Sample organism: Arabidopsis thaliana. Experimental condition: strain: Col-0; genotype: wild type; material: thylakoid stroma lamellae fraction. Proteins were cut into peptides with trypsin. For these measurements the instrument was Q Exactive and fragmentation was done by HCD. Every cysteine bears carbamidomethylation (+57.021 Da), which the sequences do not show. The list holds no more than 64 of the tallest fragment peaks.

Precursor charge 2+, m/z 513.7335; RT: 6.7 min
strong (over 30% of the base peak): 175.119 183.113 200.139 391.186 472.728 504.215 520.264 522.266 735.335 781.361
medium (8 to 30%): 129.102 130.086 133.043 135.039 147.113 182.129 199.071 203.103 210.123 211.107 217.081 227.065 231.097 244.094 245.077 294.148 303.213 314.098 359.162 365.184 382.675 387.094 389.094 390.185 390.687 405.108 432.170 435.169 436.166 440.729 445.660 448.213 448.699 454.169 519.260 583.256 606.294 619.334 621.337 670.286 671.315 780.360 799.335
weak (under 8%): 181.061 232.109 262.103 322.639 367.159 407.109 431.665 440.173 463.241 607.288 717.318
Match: QVESAM(ox)AM(ox)K
ID confidence: probable
Modified residues: oxidation on M6 and oxidation on M8; Explained intensity: 22%; Neutral mass: 1025.452 Da
Ions assigned:
y1-18	129.102
y1-17	130.086
y1	147.113
a2	200.139
b2-18	210.123
b2-17	211.107
y2	294.148
y3	365.184
y5-64	519.260
y5	583.256
y6-64	606.294
y6	670.286
y7-64	735.335
y7	799.335